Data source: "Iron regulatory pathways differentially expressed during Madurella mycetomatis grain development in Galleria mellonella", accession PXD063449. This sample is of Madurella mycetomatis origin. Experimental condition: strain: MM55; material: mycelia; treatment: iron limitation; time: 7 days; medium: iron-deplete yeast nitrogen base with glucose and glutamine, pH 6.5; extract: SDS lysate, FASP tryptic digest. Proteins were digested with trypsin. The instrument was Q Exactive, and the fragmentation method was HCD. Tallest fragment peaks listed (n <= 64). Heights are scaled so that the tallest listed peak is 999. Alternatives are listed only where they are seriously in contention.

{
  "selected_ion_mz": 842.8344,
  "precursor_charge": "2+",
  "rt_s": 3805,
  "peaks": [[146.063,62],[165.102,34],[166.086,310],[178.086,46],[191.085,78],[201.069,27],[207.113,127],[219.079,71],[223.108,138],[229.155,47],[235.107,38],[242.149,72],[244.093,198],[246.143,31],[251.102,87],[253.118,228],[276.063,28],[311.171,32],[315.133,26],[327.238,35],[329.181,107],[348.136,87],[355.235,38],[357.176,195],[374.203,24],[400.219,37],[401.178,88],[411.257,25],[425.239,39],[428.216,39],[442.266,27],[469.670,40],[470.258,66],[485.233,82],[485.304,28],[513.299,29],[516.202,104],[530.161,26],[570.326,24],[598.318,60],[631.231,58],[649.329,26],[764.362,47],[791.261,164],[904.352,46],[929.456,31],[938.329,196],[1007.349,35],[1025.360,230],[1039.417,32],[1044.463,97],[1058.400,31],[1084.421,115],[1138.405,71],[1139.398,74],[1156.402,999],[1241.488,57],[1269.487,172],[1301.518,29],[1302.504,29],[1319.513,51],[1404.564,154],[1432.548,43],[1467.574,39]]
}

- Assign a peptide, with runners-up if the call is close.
  MSFC(cam)DDREDIYSF [confident, 99%]

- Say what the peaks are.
  166.086: y1, 253.118: y2, 1044.463: y8, 1319.513: y10, 219.079: b2, 1156.402: b9, 1269.487: b10, 1432.548: b11, 235.107: y2-H2O, 1301.518: y10-H2O, 1302.504: y10-NH3, 201.069: b2-H2O, 348.136: b3-H2O, 191.085: a2, 1241.488: a10, 223.108: int. YS-CO, 251.102: int. YS, 276.063: int. C(cam)D, 401.178: int. DRE, 516.202: int. DDRE

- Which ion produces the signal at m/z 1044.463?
  The ion y8 gives the peak at m/z 1044.463; it corresponds to the last 8 residues (DREDIYSF), charge 1+.